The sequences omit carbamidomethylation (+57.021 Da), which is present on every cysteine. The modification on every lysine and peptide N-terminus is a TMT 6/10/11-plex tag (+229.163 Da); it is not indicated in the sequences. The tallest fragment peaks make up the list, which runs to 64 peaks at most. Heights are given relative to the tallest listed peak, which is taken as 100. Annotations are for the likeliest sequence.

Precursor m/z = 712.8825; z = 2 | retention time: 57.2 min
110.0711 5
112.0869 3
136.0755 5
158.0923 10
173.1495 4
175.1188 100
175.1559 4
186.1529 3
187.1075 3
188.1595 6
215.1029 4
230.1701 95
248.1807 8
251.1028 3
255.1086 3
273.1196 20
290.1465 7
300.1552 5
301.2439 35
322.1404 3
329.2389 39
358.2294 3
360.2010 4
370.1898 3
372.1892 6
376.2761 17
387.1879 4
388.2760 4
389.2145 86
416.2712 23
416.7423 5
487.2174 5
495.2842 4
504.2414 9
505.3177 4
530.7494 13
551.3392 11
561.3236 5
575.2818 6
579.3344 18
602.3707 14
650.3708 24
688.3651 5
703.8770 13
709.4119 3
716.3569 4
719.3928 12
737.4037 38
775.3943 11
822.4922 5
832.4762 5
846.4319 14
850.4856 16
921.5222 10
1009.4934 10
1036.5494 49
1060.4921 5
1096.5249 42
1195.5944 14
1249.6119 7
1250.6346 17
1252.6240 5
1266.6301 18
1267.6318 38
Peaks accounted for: imm. R-NH3 (112.09), imm. Y (136.08), y1-NH3+ (158.09), y1+ (175.12), DV-CO internal (187.11), DV internal (215.10), tag ion (230.17), SY internal (251.10), y2-NH3+ (273.12), y2+ (290.15), LAD internal (300.16), a1+ (301.24), SYA internal (322.14), b1+ (329.24), y3-NH3+ (372.19), SLAD internal (387.19), a2+ (388.28), y3+ (389.21), b2+ (416.27), y4-NH3+ (487.22), y4+ (504.24), a3+ (551.34), b3-H2O+ (561.32), y5+ (575.28), b3+ (579.33), b4+ (650.37), y6+ (688.37), precursor-H2O++ (703.88), a5+ (709.41), b5-H2O+ (719.39), b5+ (737.40), y7+ (775.39), a6+ (822.49), b6-H2O+ (832.48), y8+ (846.43), b6+ (850.49), b7+ (921.52), y9+ (1009.49), b8+ (1036.55), y10+ (1096.52)
Candidate sequences:
#1 VSYASLADVDR (very strong)
Modifications: only the fixed ones
Theoretical neutral mass: 1423.7510 Da
Protein match: Mitochondrial 10-formyltetrahydrofolate dehydrogenase (Aldh1l2, Q8K009)
Position in protein: 474-484
Residues the ladder does not order: none

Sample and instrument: The study covers Homo sapiens and Mus musculus. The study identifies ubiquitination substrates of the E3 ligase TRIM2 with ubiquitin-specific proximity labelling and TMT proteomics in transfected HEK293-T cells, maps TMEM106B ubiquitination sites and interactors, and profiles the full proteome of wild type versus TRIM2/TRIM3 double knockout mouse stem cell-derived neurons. enzyme=trypsin. Which fragmentation method? HCD.